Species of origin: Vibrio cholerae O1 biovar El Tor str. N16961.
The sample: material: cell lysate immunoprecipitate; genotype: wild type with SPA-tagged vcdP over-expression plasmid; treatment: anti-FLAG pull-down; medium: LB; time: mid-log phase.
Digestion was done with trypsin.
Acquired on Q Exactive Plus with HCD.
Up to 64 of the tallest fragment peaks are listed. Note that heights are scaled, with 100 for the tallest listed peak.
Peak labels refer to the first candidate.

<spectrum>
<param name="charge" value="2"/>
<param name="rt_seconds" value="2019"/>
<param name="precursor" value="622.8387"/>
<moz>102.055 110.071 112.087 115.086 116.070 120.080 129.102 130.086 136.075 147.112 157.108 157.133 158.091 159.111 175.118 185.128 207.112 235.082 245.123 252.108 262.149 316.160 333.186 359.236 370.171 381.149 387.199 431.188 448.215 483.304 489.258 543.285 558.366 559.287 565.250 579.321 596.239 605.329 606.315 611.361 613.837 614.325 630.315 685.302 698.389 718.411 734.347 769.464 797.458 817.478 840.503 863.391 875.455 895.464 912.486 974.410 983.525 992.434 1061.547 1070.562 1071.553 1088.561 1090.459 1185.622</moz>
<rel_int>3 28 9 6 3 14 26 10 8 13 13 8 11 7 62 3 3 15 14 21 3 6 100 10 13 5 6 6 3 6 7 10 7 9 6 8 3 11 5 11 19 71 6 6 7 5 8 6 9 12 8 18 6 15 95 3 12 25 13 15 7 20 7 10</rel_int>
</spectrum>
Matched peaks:
112.087 imm. R-NH3
157.108 y1-H2O+
158.091 y1-NH3+
175.118 y1+
245.123 y2-NH3+
262.149 y2+
316.160 y3-NH3+
333.186 y3+
431.188 y4-NH3+
448.215 y4+
483.304 b5+
611.361 b6+
613.837 prec-H2O++
614.325 prec-NH3++
698.389 b7+
769.464 a8+
797.458 b8+
875.455 y8+
895.464 b9-NH3+
912.486 b9+
983.525 b10+
1070.562 b11+
1071.553 y11-NH3+
1088.561 y11+
Proposed peptides:
* RGGVIQSVDASR [0.99]
Molecular formula: C50H89N19O18; Matched intensity: 57%; Backbone bonds with an ion: 9 of 11; From protein: DNA-directed RNA polymerase subunit beta (rpoB, Q9KV30); Location: 720-731; Residues the ladder does not order: G2-V4